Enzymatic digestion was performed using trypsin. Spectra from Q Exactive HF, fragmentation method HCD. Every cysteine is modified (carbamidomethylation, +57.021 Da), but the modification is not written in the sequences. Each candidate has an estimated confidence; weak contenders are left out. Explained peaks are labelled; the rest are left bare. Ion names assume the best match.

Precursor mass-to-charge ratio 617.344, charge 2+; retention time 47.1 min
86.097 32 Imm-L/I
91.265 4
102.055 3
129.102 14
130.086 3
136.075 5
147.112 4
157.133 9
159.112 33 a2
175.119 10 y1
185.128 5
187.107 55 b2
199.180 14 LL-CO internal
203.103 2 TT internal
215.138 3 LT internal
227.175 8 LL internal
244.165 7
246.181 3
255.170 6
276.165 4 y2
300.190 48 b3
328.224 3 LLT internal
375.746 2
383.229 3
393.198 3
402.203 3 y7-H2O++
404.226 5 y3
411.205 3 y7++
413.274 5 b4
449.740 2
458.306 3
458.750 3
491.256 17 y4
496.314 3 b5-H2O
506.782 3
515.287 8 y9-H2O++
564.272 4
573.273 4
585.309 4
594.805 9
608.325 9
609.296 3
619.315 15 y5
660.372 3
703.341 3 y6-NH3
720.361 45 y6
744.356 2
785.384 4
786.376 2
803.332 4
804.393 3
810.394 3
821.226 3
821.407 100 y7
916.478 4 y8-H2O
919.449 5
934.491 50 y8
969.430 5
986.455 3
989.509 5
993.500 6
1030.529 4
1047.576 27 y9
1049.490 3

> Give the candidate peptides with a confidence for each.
{"SVLLTTQSQTR": 0.99}

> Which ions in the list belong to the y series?
y1, y2, y3, y4, y5, y6, y7, y8 and y9.

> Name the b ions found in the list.
b2, b3 and b4.

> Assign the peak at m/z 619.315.
The signal at m/z 619.315 corresponds to y5, namely the last 5 residues (QSQTR), charge 1+.

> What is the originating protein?
Sucrase-isomaltase (SI, E1BGH5, Bos taurus), residues 131 to 141 (shared; other genes: 1).